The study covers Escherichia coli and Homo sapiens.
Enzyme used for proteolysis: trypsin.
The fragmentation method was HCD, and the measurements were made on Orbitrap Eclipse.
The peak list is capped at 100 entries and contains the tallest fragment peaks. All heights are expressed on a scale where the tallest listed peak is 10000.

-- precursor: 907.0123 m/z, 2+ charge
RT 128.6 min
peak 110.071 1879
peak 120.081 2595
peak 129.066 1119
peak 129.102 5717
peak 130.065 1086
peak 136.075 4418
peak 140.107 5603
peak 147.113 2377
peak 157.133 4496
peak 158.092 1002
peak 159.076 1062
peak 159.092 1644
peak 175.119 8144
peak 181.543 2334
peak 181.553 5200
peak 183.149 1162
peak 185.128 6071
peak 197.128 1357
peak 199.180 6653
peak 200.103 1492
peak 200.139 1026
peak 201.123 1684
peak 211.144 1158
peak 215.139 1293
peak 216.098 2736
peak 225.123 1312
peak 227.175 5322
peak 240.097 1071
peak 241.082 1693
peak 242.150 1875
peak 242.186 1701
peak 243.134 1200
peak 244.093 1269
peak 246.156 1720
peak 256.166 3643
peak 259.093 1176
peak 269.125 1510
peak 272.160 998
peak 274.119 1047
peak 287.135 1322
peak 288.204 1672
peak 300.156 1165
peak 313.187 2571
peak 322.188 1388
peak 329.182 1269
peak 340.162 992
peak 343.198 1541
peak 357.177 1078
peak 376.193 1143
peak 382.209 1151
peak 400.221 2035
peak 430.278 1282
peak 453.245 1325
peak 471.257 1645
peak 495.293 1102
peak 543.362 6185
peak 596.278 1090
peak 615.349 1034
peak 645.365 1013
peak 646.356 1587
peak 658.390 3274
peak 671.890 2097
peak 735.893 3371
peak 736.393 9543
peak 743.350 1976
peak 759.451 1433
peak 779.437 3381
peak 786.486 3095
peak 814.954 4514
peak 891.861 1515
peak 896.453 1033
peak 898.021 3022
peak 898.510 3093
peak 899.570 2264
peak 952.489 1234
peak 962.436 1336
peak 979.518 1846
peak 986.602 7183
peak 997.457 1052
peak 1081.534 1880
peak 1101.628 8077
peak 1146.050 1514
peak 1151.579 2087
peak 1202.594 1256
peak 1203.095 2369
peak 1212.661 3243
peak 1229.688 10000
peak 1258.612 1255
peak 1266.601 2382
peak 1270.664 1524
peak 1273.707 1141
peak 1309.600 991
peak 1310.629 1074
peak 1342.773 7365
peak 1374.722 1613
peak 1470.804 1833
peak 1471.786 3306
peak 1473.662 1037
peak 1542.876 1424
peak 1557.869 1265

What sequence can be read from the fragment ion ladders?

The precursor sits at m/z 907.0123 with charge 2+, so the neutral mass is 1812.010 Da.

From a start of water plus a proton (19.018), the y ions read from the C-terminal end:
y1 175.119: +156.101 = R
y2 246.156: +71.037 = A
y(n) 430.278: +184.122 = a gap, perhaps A + L/I
y(n) 543.362: +113.084 = L/I
y(n) 658.390: +115.028 = D
y(n) 786.486: +128.096 = K
y(n) 899.570: +113.084 = L/I
y(n) 986.602: +87.032 = S
y(n) 1101.628: +115.026 = D
y(n) 1229.688: +128.060 = Q
y(n) 1342.773: +113.085 = L/I
y(n) 1557.869: +215.096 = a gap, perhaps N + T, or Q + S
Beyond the last y ion, up to the whole peptide (MH+): 255.15 = residues left unassigned

With a proton (1.007) as the starting point, the b ladder from the N-terminus reads:
b2 185.128: +184.121 = a gap, perhaps A + L/I
b3 256.166: +71.038 = A
b4 343.198: +87.032 = S
b5 471.257: +128.059 = Q
b(n) 1270.664: +799.407 = residues left unassigned

Combined: <184.121>ASQLQDSLKDL<184.122>AR. These steps give only the mass of each gap. L = Leu or Ile.

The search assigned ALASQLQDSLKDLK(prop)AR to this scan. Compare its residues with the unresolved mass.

Gap 184.121 -> AL (184.121)
Gap 184.122 -> K(prop) (184.121)
Whole peptide: calculated 1812.011 Da, measured 1812.010.

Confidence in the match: strong
Explained peaks: y10 at 1229.69; y1 at 175.12; y9 at 1101.63; y11 at 1342.77; y8 at 986.60; y4 at 543.36; b2 at 185.13; y14²⁺ at 814.95; a2 at 157.13; b3 at 256.17; y13²⁺ at 779.44; y5 at 658.39; y10-NH3 at 1212.66; y6 at 786.49; internal SQ at 216.10; y7 at 899.57; y11²⁺ at 671.89; internal LASQ at 400.22; internal QL at 242.15; y2 at 246.16; internal LK at 242.19; internal SL at 201.12; b5 at 471.26; b4 at 343.20; b12 at 1270.66; internal ASQ-H2O at 269.13; b5-H2O at 453.25; internal ASQ at 287.14; y3 at 430.28; internal SQL at 329.18; internal QD at 244.09; y13 at 1557.87; internal LQD at 357.18; internal AS at 159.08; y10²⁺ at 615.35; b9-H2O at 896.45; y1-NH3 at 158.09; internal LAS at 272.16